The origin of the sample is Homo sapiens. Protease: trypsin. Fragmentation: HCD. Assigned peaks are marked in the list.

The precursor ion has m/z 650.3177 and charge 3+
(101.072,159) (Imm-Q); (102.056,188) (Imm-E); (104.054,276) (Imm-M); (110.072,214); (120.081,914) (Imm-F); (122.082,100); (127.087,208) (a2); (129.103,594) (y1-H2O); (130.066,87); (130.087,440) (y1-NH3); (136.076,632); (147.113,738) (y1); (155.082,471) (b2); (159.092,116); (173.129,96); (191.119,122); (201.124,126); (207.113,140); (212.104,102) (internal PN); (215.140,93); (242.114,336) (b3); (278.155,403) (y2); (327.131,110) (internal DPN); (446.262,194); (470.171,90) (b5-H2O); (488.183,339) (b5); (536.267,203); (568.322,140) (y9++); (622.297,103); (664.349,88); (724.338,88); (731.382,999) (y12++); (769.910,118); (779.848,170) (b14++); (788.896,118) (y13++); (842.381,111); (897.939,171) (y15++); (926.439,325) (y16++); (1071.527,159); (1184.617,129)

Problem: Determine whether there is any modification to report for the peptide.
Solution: Negative.

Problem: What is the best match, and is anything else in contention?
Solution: PGSMDPNDFLREAQIMK, secure, 99%